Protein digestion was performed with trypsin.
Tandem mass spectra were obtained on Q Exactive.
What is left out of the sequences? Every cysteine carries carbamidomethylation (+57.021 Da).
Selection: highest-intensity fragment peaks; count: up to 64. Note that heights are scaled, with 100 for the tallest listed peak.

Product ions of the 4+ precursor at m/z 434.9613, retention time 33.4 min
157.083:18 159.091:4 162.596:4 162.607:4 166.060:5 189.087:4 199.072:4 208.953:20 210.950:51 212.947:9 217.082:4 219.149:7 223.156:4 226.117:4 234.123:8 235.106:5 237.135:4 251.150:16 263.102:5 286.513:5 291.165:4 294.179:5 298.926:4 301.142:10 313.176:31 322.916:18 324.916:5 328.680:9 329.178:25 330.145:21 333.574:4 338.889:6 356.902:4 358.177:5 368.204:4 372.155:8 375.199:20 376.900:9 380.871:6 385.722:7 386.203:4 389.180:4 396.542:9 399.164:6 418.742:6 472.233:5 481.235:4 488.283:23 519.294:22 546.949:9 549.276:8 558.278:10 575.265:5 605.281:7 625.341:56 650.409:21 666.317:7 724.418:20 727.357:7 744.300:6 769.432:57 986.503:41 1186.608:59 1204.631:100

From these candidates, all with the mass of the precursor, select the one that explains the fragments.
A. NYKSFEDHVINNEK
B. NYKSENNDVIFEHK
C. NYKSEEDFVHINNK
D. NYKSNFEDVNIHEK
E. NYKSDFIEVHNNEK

Answer: C
Totals of matched b and y ions: 1 for A, 2 for B, 9 for C, 1 for D and 1 for E.

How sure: 0.99
Matched peaks: 291.165 -> y7^3; 313.176 -> y5^2; 358.177 -> y3-NH3; 375.199 -> y3; 389.180 -> b3-NH3; 488.283 -> y4; 549.276 -> y9-H2O^2; 558.278 -> y9^2; 625.341 -> y5; 666.317 -> y11^2; 724.418 -> y6; 986.503 -> y8